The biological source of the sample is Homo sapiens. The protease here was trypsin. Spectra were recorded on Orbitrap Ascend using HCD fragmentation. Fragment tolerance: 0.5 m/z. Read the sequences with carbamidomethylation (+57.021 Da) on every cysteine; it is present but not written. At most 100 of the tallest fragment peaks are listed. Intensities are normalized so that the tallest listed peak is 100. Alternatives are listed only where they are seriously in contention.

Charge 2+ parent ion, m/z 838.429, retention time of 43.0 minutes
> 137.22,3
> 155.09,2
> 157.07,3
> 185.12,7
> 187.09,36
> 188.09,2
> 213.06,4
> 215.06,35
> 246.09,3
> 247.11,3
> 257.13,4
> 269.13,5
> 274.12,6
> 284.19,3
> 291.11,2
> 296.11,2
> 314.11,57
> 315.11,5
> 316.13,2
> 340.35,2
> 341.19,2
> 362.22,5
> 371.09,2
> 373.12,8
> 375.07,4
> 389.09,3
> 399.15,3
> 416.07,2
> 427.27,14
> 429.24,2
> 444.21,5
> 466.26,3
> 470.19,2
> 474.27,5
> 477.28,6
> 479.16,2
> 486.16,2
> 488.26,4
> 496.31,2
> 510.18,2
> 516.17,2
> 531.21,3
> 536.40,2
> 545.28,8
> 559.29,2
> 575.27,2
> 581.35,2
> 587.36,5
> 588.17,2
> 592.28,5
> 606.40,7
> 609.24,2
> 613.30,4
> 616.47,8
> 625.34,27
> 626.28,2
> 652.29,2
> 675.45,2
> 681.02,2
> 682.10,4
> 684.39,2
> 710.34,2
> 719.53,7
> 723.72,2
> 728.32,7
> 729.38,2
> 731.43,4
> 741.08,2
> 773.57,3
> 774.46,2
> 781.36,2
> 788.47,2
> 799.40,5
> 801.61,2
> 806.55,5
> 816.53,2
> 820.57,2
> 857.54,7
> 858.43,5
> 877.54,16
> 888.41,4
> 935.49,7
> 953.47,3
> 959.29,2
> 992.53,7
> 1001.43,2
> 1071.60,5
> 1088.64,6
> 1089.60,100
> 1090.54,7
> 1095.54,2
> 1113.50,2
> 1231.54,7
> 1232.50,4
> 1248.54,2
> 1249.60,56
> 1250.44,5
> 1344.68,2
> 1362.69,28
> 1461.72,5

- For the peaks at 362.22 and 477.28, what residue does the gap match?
  The gap comes to 115.06. The residue that fits is aspartate (D), residue mass 115.03.

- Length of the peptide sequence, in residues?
  It has 15 residues.

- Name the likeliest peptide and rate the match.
  DVVICPDASLEDAK[Label:13C(6)15N(2)]K[Label:13C(6)15N(2)] (99%)

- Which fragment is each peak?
  137.22 = y1-18, 155.09 = y1, 187.09 = a2, 215.06 = b2, 291.11 = y2, 314.11 = b3, 362.22 = y3, 427.27 = b4, 477.28 = y4, 545.28 = y10^2, 587.36 = b5, 588.17 = b5 iso1, 606.40 = y5, 625.34 = y11^2, 684.39 = b6, 719.53 = y6, 731.43 = y13^2, 781.36 = b7-18, 788.47 = y7-18, 799.40 = b7, 806.55 = y7, 877.54 = y8, 992.53 = y9, 1071.60 = y10-18, 1089.60 = y10, 1090.54 = y10 iso1, 1231.54 = y11-18, 1249.60 = y11, 1250.44 = y11 iso1, 1344.68 = y12-18, 1362.69 = y12, 1461.72 = y13

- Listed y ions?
  y1, y2, y3, y4, y5, y6, y7, y8, y9, y10, y11, y12 and y13.

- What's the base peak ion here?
  The peak at m/z 1089.60 is y10: the last 10 residues (PDASLEDAKK), charge 1+.